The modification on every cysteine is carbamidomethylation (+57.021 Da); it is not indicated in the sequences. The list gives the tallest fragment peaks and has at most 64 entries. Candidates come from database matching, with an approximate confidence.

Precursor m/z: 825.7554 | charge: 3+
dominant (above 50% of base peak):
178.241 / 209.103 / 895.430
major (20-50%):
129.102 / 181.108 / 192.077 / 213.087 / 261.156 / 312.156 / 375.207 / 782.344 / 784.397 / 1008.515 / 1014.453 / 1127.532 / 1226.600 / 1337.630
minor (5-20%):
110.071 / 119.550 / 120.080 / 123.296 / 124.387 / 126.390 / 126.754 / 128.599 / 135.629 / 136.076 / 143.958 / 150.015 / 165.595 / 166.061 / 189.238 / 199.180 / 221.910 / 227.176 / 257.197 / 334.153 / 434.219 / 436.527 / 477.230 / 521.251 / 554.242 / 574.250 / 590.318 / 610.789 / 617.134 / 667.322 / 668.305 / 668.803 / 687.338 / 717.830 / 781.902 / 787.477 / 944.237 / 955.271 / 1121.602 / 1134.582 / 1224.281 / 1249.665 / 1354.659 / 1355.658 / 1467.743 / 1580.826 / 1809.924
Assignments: y2+ +NK at 261.156 | y4+ +TD at 477.230 | y5+ +L at 590.318 | y7+ +GH at 784.397 | y9+ +DD at 1014.453 | y10+ +L at 1127.532 | y11+ +V at 1226.600 | y12+ +Q at 1354.659 | y13+ +L at 1467.743 | y14+ +L at 1580.826 | b2+ +AH at 209.103 | b6+ at 667.322 | b7+ +N[Deamidated] at 782.344 | b8+ +I at 895.430 | b9+ +L at 1008.515 | b10+ +L at 1121.602 | b11+ +Q at 1249.665 | y1-H2O+ at 129.102 | y12-NH3+ at 1337.630 | a2+ at 181.108 | internal IL-CO at 199.180 | internal PD at 213.087 | internal IL at 227.176 | internal PDV at 312.156 | internal PDVFN[Deamidated] at 574.250 | internal PDVFN[Deamidated]I at 687.338 | imm H at 110.071 | imm F at 120.080 | y12+ 13C at 1355.658
Peptide call: AHPDVFN[Deamidated]ILLQVLDDGHLTDNK, 85%
Mods: deamidation on N7
Monoisotopic mass: 2474.2442 Da
Matched intensity: 60%
Bond coverage: 13 of 21
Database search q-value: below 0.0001
Taxon: Prevotella intermedia
Neutral mass: 2474.244 Da
Residues whose order the peaks leave open: A1-H2, P3-F6, G16-H17, T19-D20, N21-K22

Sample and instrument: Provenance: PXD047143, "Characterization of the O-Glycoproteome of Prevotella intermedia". The sample originates from Prevotella intermedia ATCC 25611 = DSM 20706. Protease for the digest: trypsin. MS/MS on Orbitrap Fusion Lumos, fragmentation by HCD.